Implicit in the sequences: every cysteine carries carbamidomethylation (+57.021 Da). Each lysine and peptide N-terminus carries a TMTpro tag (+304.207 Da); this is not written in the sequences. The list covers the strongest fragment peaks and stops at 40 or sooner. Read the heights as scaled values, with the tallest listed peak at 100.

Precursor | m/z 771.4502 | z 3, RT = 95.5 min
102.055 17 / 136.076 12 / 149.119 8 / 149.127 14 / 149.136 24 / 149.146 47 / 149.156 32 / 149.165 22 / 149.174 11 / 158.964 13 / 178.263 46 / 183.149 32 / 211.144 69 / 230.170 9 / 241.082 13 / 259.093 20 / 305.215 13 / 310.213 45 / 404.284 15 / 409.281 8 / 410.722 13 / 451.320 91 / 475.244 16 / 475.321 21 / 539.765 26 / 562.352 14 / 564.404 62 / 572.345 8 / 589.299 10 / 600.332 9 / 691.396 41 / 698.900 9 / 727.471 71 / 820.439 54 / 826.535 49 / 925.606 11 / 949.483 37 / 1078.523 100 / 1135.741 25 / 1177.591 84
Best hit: VASEEEEVPLVVYLK [firm]
Modifications: only the fixed ones
Calculated monoisotopic mass: 2311.3172 Da
Share of listed intensity explained: 75%
Bond coverage: 13 of 14
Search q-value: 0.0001
Protein match: Synaptopodin (Synpo, Q8CC35)
Taxon: Mus musculus
Measured neutral mass: 2311.329 Da
Stretches of unproven order: P9-L10
Interpreted peaks:
1078.523  b7
451.320  y1
1177.591  b8
727.471  y3
211.144  int PL
564.404  y2
820.439  b5
826.535  y4
310.213  int VPL
691.396  b4
949.483  b6
183.149  int PL-CO
1135.741  y7
475.321  b2
259.093  int EE
102.055  immonium E
404.284  b1
562.352  b3
305.215  whole tag
241.082  int EE-H2O
136.076  immonium Y
925.606  y5
409.281  int VPLV
572.345  int PLVVY

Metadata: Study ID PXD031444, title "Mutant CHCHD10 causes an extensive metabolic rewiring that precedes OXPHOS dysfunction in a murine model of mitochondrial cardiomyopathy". The sample derives from Mus musculus. Sample details: material: heart. Protein cleavage by trypsin. Mass spectrometer Orbitrap Fusion Lumos, fragmentation HCD.